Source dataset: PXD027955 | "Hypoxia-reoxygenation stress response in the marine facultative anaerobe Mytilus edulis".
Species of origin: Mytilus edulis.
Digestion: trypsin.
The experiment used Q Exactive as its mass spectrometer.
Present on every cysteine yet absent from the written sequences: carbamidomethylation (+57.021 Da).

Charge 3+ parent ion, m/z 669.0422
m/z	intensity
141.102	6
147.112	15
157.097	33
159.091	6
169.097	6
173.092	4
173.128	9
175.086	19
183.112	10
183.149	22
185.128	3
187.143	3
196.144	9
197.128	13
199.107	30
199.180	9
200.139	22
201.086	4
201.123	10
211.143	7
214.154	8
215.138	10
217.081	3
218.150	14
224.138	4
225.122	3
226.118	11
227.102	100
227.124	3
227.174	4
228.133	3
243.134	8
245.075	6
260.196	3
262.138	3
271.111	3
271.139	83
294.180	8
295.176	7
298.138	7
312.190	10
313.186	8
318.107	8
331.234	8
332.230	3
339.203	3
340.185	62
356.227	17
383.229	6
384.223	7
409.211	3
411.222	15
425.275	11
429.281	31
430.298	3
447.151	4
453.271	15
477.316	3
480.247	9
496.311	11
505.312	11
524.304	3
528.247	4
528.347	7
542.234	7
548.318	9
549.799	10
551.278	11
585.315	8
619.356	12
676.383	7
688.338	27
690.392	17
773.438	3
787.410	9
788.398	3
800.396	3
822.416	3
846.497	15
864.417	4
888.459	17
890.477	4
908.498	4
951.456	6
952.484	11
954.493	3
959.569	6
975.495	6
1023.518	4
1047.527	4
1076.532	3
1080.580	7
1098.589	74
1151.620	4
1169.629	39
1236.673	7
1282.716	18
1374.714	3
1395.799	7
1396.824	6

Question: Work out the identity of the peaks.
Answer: 147.112 is y1, 157.097 is b2, 262.138 is y2, 271.139 is b3, 294.180 is int. PIT-H2O, 312.190 is int. PIT, 340.185 is int. IPE, 356.227 is a4, 383.229 is int. APIT, 384.223 is b4, 409.211 is y3, 453.271 is int. IPEI, 480.247 is y4, 524.304 is int. PEIIA, 548.318 is int. PITVH, 549.799 is y10^2+, 551.278 is y5, 585.315 is y11^2+, 619.356 is int. PITVHA, 688.338 is y6, 787.410 is y7, 888.459 is y8, 1080.580 is y10-H2O, 1098.589 is y10, 1151.620 is y11-H2O, 1169.629 is y11, 1282.716 is y12, 1395.799 is y13

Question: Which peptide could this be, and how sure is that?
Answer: GVNIPEIIAPITVHAAFDK, almost certain

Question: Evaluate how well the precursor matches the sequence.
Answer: From the calculated m/z, 669.0421, an error of +0.2 ppm follows.

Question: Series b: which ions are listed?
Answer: b2, b3 and b4.

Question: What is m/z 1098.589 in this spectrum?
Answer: At m/z 1098.589 the ion is y10, which denotes the last 10 residues (PITVHAAFDK), charge 1+.

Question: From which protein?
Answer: sphinganine-1-phosphate aldolase (MEDL_7266, A0A8S3QE47), residues 206 to 224.